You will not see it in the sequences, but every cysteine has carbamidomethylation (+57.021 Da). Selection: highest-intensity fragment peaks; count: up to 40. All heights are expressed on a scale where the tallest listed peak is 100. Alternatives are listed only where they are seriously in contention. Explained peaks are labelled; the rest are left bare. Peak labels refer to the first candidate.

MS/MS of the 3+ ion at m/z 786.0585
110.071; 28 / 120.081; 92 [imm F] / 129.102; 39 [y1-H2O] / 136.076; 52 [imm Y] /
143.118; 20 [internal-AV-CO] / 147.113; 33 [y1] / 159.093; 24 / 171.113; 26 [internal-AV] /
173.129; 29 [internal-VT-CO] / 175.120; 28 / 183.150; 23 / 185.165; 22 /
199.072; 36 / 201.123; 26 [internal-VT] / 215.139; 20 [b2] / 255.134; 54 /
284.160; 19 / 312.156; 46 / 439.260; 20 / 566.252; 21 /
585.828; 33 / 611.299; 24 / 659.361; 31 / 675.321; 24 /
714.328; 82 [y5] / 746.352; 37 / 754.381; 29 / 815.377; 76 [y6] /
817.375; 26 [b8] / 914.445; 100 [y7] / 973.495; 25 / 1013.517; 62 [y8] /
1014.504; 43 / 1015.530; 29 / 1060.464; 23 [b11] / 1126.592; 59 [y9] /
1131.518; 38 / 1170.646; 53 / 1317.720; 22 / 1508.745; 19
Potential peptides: {"LTEEMAAAGADAVLVVTPCFYK": 0.99}
Modified residues: only the fixed ones; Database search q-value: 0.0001; Stretches of unproven order: L1-T2, E3-A8, G9-D11, A12-V13, P18-Y21

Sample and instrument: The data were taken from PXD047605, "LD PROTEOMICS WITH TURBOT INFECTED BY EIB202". Source organism: Scophthalmus maximus. The protein sample was treated with trypsin for digestion. Run on Q Exactive HF, fragmented with HCD.